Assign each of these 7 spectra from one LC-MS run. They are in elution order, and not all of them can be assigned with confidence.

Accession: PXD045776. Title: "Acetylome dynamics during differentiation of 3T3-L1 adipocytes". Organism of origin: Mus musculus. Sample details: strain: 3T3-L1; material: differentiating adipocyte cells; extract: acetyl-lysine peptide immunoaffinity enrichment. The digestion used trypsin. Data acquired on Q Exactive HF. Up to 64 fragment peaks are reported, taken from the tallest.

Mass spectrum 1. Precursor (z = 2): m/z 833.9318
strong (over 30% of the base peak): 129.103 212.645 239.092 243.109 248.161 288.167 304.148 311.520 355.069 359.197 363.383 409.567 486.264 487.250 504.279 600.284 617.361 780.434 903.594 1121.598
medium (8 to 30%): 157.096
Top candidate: GVNQFGNK[Acetyl]YIQQTK, probability 90%
Peak identities: 243.109 internal NQ, 129.103 a2, 487.250 y4-NH3, 248.161 y2, 1121.598 y9, 486.264 y4-H2O, 504.279 y4, 617.361 y5, 359.197 y3-NH3, 780.434 y6, 157.096 b2

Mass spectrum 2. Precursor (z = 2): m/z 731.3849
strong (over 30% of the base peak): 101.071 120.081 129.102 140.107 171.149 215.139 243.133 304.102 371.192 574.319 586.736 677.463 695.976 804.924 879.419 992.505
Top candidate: LEQVLSSMK[Propionyl]ENK, probability 40%
Peak identities: 992.505 y8, 371.192 b3, 215.139 a2, 879.419 y7, 101.071 imm. Q, 243.133 b2, 574.319 y4, 129.102 y1-H2O

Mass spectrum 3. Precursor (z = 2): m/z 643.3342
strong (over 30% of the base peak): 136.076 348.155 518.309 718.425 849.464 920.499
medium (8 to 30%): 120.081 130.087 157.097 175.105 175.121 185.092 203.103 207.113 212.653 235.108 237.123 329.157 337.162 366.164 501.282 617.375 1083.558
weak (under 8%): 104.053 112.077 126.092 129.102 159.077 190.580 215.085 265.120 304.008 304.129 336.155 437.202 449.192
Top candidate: TTYAMTVPFVR, probability 99%
Peak identities: 136.076 imm. Y, 849.464 y7, 718.425 y6, 518.309 y4, 920.499 y8, 348.155 b3-H2O, 1083.558 y9, 175.105 a2, 203.103 b2, 185.092 b2-H2O, 617.375 y5, 235.108 internal YA, 501.282 y4-NH3, 175.121 y1, 207.113 internal YA-CO, 237.123 internal TY-CO, 120.081 imm. F, 366.164 b3, 437.202 b4, 336.155 internal TYA, 265.120 internal TY, 104.053 imm. M, 304.129 internal AMT

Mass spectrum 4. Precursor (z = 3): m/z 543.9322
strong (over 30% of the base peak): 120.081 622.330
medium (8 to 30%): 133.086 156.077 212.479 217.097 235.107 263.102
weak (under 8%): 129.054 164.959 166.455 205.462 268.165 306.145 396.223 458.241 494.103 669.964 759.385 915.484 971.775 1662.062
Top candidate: FDASFFGVHPK[Acetyl]QAH, probability 90%
Peak identities: 120.081 imm. F, 622.330 y5, 263.102 b2, 235.107 a2, 156.077 y1, 915.484 y8, 458.241 y8(2+), 759.385 y6, 396.223 internal PK[Acetyl]Q, 306.145 a3, 268.165 internal PK[Acetyl]

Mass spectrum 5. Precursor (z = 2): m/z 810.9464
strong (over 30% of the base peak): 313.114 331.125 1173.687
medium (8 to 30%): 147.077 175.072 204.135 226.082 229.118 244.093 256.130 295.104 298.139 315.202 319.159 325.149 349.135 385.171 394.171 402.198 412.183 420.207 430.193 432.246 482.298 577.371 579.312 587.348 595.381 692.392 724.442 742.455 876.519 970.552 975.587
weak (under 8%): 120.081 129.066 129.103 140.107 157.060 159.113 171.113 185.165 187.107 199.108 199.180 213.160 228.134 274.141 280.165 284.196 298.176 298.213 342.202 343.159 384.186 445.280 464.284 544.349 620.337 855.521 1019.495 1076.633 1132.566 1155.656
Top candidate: SSSSVPTVK[Propionyl]LFIDGK, probability 90%
Peak identities: 1173.687 y10, 331.125 b4-H2O, 175.072 b2, 482.298 internal PTVK[Propionyl], 587.348 y10(2+), 579.312 y5, 742.455 internal PTVK[Propionyl]LF, 256.130 internal SSV-H2O, 595.381 internal PTVK[Propionyl]L, 692.392 y6, 244.093 b3-H2O, 204.135 y2, 430.193 b5-H2O, 876.519 y7, 319.159 y3, 147.077 a2, 229.118 internal ID, 432.246 y4, 975.587 y8, 349.135 b4, 445.280 internal K[Propionyl]LF, 129.103 y1-H2O, 157.060 b2-H2O, 280.165 internal VPT-H2O, 298.213 internal K[Propionyl]L, 120.081 imm. F, 1076.633 y9, 284.196 internal VK[Propionyl], 199.108 internal PT, 298.176 internal VPT, 544.349 internal VK[Propionyl]LF, 171.113 internal PT-CO, 187.107 y2-NH3, 274.141 internal SSV

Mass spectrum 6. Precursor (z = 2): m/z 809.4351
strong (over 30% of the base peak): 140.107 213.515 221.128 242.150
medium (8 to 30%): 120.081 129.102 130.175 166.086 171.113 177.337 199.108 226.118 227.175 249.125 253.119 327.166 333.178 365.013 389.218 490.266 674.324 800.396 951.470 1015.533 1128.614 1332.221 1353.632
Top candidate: TFGK[Propionyl]LLVEHQGVSF, probability 40%
Peak identities: 221.128 a2, 253.119 y2, 166.086 y1, 249.125 b2, 120.081 imm. F, 1128.614 y10, 1015.533 y9, 674.324 y6, 389.218 internal FGK[Propionyl], 490.266 b4

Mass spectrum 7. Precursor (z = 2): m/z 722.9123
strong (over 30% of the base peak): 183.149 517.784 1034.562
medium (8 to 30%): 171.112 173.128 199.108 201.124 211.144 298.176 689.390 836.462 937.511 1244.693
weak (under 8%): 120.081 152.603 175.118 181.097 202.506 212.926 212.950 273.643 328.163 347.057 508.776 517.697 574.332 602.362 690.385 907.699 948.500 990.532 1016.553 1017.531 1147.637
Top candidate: SLPLPTFSSLNLR, probability 99%
Peak identities: 1034.562 y9, 183.149 internal LP-CO, 517.784 y9(2+), 836.462 y7, 211.144 internal LP, 298.176 b3, 173.128 a2, 689.390 y6, 937.511 y8, 201.124 b2, 199.108 internal PT, 171.112 internal PT-CO, 1244.693 y11, 1147.637 y10, 602.362 y5, 1016.553 y9-H2O, 508.776 y9-H2O(2+), 175.118 y1, 1017.531 y9-NH3, 181.097 internal PT-H2O, 574.332 y10(2+), 120.081 imm. F